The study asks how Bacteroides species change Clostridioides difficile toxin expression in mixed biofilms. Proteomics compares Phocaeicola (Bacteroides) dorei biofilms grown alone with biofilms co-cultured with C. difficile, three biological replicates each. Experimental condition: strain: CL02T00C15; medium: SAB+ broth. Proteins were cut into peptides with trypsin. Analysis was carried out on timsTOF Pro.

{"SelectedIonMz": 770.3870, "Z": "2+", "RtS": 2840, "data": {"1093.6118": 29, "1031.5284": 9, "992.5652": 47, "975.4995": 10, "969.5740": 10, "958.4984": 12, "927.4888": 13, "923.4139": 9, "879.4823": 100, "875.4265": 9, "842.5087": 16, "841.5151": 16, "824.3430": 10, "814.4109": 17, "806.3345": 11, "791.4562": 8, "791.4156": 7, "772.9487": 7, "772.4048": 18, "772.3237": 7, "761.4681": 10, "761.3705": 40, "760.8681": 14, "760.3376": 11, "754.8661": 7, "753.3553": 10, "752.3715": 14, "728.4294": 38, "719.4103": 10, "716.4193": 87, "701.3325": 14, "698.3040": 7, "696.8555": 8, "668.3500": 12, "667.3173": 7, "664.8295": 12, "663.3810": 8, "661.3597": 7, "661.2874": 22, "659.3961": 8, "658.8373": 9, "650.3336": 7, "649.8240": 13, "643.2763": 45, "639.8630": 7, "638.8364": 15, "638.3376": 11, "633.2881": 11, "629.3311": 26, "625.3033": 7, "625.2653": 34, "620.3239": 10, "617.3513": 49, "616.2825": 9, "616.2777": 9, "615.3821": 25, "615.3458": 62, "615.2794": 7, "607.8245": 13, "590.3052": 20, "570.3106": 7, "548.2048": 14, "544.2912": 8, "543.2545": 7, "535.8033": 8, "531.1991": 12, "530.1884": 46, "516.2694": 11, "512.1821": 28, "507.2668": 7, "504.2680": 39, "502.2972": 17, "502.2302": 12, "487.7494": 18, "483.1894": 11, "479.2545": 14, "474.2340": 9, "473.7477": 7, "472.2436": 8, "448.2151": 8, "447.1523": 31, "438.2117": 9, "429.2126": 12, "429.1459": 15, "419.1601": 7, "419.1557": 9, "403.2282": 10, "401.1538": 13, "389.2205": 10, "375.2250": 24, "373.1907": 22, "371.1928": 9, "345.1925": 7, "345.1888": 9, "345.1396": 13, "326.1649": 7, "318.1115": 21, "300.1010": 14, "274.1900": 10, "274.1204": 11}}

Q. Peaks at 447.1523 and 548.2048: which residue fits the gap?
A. The gap is 101.0525, which matches threonine (T), residue mass 101.0477.

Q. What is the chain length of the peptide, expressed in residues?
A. The peptide has 13 residues.

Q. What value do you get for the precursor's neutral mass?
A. In daltons, 1538.759, from (m/z − 1.00728) × 2.

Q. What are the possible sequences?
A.
  EGMETLYVIEVEK, 99%

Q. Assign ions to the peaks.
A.
* 300.1010 = b3-H2O
* 318.1115 = b3
* 375.2250 = y3
* 419.1601 = a4
* 429.1459 = b4-H2O
* 447.1523 = b4
* 504.2680 = y4
* 530.1884 = b5-H2O
* 548.2048 = b5
* 617.3513 = y5
* 633.2881 = a6
* 643.2763 = b6-H2O
* 661.2874 = b6
* 668.3500 = y11-H2O²⁺
* 696.8555 = y12-H2O²⁺
* 716.4193 = y6
* 761.3705 = precursor-H2O²⁺
* 806.3345 = b7-H2O
* 824.3430 = b7
* 879.4823 = y7
* 923.4139 = b8
* 992.5652 = y8
* 1093.6118 = y9

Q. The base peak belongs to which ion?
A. m/z 879.4823, ion y7, the last 7 residues (YVIEVEK), charge 1+.

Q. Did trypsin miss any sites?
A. No missed cleavages.

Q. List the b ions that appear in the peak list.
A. b3, b4, b5, b6, b7 and b8.

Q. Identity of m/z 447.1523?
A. The ion b4 accounts for m/z 447.1523: the first 4 residues (EGME), charge 1+.